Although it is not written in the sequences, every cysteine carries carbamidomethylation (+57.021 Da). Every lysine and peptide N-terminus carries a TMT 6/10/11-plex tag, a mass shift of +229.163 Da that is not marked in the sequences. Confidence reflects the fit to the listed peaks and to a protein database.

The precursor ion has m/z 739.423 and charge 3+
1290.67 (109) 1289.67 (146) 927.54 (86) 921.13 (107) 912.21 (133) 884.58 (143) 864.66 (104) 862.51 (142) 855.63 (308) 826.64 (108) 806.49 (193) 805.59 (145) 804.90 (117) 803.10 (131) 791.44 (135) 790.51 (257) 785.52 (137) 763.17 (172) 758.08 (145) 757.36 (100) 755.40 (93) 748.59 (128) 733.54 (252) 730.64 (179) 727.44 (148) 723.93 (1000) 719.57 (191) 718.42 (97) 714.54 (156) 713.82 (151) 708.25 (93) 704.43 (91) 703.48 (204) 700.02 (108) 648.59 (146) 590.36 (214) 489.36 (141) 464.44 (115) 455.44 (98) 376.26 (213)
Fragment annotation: y1 +K at 376.26; y2 +L at 489.36; y3 +T at 590.36; y4 +L at 703.48; y5 +S at 790.51; y6 +H at 927.54; y6^2 at 464.44; b5 at 755.40; b6 +E at 884.58; b9 +YLE at 1289.67; b10^2 +H at 713.82; b11^2 +S at 757.36; b13^2 +LT at 864.66; b14^2 +L at 921.13; b11-H2O^2 at 748.59; b12-H2O^2 at 804.90; b13-H2O^2 at 855.63; b14-H2O^2 at 912.21; a5 at 727.44; prec-H2O^3 at 733.54; y4 M+1 at 704.43; y5 M+1 at 791.44; b9 M+1 at 1290.67
Proposed sequence: LVTPDEYLEHSLTLK (high, 99%)
Modifications: only the fixed ones; Molecular formula: C96[13C]8H168N20[15N]2O30; Theoretical neutral mass: 2215.2506 Da; Backbone bonds with an ion: 8 of 14; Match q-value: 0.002; Protein match: Guanylate-binding protein 2 (Gbp2, Q63663); Residues: 193-207; Neutral mass: 2215.247 Da; Residues the ladder does not order: L1-D5, Y7-E9

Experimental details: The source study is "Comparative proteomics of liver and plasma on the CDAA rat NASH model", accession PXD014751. Organism of origin: Rattus norvegicus. Recorded for this sample: strain: Han Wistar (RjHan:WI); time: 12 weeks on diet; diet: CDAA and CSAA animals mixed in one TMT plex. Cleaved with trypsin. Instrument and fragmentation method: Orbitrap Fusion Lumos, CID. Low-resolution MS/MS; allow 0.5 m/z on fragment masses.